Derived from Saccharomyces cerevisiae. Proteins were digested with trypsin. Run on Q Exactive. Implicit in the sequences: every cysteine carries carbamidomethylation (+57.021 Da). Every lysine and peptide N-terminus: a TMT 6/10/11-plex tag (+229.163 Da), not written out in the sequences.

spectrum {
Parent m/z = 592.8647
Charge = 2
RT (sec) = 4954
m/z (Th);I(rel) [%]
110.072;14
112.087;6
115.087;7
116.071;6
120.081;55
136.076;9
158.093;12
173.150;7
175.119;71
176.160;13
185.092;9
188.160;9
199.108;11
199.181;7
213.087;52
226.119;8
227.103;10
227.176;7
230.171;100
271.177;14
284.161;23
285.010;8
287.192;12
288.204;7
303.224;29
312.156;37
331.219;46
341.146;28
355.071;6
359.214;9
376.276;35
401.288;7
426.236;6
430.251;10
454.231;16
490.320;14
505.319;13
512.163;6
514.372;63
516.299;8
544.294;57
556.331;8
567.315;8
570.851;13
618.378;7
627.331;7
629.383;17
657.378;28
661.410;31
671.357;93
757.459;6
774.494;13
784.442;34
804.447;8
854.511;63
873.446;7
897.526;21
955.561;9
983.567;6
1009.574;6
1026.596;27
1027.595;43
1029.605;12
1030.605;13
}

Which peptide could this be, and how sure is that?
#1 TPQDILLR 99%

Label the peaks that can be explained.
{"imm(R-NH3)": 112.087, "y1-NH3": 158.093, "y1": 175.119, "cleaved tag": 230.171, "y2-NH3": 271.177, "y2": 288.204, "a1": 303.224, "b1": 331.219, "internal PQD": 341.146, "y3": 401.288, "internal PQDI": 454.231, "y4": 514.372, "b3": 556.331, "internal PQDIL": 567.315, "b4": 671.357, "y6": 757.459, "b5": 784.442, "y7": 854.511, "b6": 897.526}

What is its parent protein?
NADH-cytochrome b5 reductase 2 (MCR1, P36060), residues 199 to 206.

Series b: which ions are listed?
b1, b3, b4, b5 and b6.